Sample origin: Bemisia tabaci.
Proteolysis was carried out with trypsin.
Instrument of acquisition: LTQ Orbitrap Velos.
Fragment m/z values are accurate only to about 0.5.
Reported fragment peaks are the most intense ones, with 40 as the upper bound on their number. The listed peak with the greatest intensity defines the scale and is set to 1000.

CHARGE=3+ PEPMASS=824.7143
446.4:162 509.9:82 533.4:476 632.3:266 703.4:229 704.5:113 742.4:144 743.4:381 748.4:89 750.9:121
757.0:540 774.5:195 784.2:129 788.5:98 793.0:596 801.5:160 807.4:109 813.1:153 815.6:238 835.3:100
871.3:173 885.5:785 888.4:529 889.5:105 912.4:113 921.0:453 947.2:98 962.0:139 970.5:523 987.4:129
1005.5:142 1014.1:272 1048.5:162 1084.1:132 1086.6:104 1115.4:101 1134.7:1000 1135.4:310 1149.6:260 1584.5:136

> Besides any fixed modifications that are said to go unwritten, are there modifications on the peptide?
No modifications to list.

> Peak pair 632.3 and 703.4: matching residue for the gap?
Between the peaks lies a gap of 71.1, matching alanine (A), for which the residue mass is 71.0.

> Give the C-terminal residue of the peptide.
R, arginine.

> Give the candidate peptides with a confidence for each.
MAQFTYEDQDQQVNAAVSSAIR
Confidence: 0.90
Alternative assignments: none found

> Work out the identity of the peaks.
885.5	b(15)(2+)
793.0	b(13)(2+)
888.4	y(9)
970.5	b(17)(2+)
533.4	y(5)
921.0	b(16)(2+)
743.4	b(12)(2+)
1135.4	y(20)(2+)
1014.1	b(18)(2+)
632.3	y(6)
1149.6	b(21)(2+)
703.4	y(7)
774.5	y(8)
871.3	b(7)
446.4	y(4)
1048.5	b(19)-18(2+)
801.5	y(15)(2+)
742.4	b(6)
1584.5	b(13)
1084.1	b(20)-18(2+)
987.4	y(10)
704.5	y(7)+i
889.5	y(9)+i
1086.6	a(9)
1115.4	y(11)

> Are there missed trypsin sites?
No missed sites.

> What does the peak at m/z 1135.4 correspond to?
Identity of m/z 1135.4: y(20)(2+) - the last 20 residues (QFTYEDQDQQVNAAVSSAIR), charge 2+.